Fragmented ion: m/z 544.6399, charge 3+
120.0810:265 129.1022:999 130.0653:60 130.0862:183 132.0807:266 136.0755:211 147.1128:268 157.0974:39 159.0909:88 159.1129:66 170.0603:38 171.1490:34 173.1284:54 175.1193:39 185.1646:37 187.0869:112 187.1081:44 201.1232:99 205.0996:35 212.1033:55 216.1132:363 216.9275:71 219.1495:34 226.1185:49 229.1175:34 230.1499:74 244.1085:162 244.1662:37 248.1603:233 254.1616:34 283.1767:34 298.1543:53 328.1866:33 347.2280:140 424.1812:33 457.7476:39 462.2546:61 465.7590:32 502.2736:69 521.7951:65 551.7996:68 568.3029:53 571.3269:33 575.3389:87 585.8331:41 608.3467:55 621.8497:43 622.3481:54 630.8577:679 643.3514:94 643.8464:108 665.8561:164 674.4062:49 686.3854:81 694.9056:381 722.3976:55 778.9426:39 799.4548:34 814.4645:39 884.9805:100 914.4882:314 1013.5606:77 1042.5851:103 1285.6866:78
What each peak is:
147.1128: y1 +K
248.1603: y2 +T
347.2280: y3 +V
462.2546: y4 +D
575.3389: y5 +L
674.4062: y6 +V
630.8577: y10++
694.9056: y11++ +K
244.1085: b2 +GW
585.8331: b9++
1285.6866: b10 +D
643.3514: b10++
129.1022: y1-H2O
130.0862: y1-NH3
230.1499: y2-H2O
621.8497: y10-H2O++
622.3481: y10-NH3++
686.3854: y11-NH3++
778.9426: y12-H2O++
216.1132: a2
173.1284: int VT-CO
201.1232: int VT
229.1175: int LD
254.1616: int PR
328.1866: int VLD
120.0810: imm. F
159.0909: imm. W
Top hit: GWKPRWFVLDVTK [confident, 99%]
Modifications: none
Explained intensity: 63%
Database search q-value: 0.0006
Species: Mus musculus
Order not shown by the fragments: G1-W2, P4-F7

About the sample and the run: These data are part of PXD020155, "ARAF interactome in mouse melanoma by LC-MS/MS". The sample originates from Mus musculus. The protease here was trypsin. Fragmentation by HCD; spectra measured on Q Exactive HF-X.